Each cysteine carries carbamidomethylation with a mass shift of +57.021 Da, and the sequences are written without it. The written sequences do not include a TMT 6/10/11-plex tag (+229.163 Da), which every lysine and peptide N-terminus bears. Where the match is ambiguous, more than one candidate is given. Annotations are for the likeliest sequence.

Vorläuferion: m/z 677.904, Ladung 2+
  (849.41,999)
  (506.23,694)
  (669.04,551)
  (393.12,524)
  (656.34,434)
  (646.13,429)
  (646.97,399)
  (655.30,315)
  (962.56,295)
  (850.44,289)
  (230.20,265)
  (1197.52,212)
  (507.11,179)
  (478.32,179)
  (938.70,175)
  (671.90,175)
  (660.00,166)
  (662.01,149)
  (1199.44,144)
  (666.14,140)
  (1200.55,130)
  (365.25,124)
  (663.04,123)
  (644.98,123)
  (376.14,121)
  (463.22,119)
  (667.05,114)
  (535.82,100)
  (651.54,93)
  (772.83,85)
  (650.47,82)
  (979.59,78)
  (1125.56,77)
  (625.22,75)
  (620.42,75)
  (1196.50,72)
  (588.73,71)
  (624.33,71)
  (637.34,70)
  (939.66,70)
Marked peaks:
ion	m/z
y1+ +K	376.14
y2+ +S	463.22
y6+	849.41
y7+ +L	962.56
b1+ +Y	393.12
b2+ +L	506.23
b7+	979.59
a1+	365.25
a2+	478.32
p-H2O++	669.04
b2+ isotope	507.11
y6+ isotope	850.44
Match: YLPTSTSK
Est. probability: 0.95
Lower-ranked matches: none
Molecular formula: C56[13C]8H105N11[15N]2O18
Calculated monoisotopic mass: 1353.7910 Da
Backbone bonds with an ion: 4 of 7
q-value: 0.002
Neutral mass: 1353.793 Da

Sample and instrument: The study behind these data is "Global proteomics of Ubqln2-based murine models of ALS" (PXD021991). Organisms in this study: Homo sapiens and Mus musculus. Sample conditions: material: hippocampus; tmt channels: Ubqln2 knockout and wild type littermates mixed; method: TMT10-plex SPS-MS3, Orbitrap Fusion; fraction: 2. The digesting enzyme was trypsin. Fragmented using CID. Fragment tolerance: 0.5 m/z.